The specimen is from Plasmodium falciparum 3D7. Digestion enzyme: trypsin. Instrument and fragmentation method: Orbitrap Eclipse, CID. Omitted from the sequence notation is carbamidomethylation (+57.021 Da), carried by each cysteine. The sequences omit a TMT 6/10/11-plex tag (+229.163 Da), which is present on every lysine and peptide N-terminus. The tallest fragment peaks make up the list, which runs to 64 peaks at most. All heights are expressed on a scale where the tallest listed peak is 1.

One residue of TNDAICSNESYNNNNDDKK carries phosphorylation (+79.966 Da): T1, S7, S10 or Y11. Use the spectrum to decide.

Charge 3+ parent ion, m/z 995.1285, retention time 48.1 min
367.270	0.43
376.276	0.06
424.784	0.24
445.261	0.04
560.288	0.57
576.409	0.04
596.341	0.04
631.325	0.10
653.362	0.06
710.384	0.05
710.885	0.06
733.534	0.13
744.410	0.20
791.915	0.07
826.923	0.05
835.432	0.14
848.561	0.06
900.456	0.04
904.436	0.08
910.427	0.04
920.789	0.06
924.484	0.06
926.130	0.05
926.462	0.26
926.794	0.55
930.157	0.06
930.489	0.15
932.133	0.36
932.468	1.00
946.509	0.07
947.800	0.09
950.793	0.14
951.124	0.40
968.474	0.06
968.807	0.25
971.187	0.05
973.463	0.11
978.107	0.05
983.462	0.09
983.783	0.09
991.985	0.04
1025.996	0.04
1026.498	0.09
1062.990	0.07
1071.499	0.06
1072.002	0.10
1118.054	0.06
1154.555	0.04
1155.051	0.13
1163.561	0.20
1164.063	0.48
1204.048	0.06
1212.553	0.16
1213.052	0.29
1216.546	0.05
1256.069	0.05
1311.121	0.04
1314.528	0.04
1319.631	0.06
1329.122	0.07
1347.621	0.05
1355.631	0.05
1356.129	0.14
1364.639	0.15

A modification at S7 accounts for y10++ at 835.432 and b9+ at 1314.528, whereas one at S10 does not. Supporting ion data: y9++ at 791.915, y10++ at 835.432 and b9+ at 1314.528. Fit: S7, not Y11. The site that agrees with b3+ at 560.288, b5+ at 744.410 and y16++ at 1212.553 is S7 and not T1. The modified site is S7, giving TNDAICS(ph)NESYNNNNDDKK.

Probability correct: 99%
Peak assignments: 560.288 b3+ | 1164.063 y16-H3PO4++ M+1 | 367.270 y2++ | 1213.052 y16++ M+1 | 424.784 y3++ | 744.410 b5+ | 1163.561 y16-H3PO4++ | 1212.553 y16++ | 835.432 y10++ | 733.534 y2+ | 973.463 b7-H3PO4+ | 1072.002 y14-H3PO4++ M+1 | 631.325 b4+ | 904.436 b6+ | 791.915 y9++ | 1071.499 y14-H3PO4++ | 710.885 y8++ M+1 | 848.561 y3+ | 376.276 y1+ | 653.362 y7++ | 710.384 y8++ | 826.923 y10-NH3++ | 1216.546 b9-H3PO4+ | 596.341 y6++ | 445.261 b2+ | 1314.528 b9+